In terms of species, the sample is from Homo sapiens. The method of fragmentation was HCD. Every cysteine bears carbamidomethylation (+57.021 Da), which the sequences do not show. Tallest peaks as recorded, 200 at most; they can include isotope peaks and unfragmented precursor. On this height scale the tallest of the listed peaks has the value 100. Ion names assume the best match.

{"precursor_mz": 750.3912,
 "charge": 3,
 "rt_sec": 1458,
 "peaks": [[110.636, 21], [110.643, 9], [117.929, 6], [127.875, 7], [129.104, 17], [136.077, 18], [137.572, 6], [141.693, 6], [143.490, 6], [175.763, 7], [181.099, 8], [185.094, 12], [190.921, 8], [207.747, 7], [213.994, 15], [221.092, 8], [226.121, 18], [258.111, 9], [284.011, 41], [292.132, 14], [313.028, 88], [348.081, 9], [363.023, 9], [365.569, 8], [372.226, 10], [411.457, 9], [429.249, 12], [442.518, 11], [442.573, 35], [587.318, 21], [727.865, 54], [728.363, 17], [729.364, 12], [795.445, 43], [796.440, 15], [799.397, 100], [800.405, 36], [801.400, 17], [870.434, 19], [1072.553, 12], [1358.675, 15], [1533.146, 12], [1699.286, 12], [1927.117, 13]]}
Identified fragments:
372.226	y3+
429.249	y4+
587.318	y6+
799.397	y8+
870.434	y9+
727.865	y15++
795.445	b8+
129.104	y1-H2O+
226.121	b2-H2O+
728.363	y15++ iso1
800.405	y8+ iso1
Hits:
  DKAKPSPAPPSTTTAPDASGPQK (prob. 90%)
Protein's organism: Homo sapiens
Neutral mass: 2248.152 Da
Residues the ladder does not order: D1-A8, P9-T14, P16-D17, A18-S19, P21-K23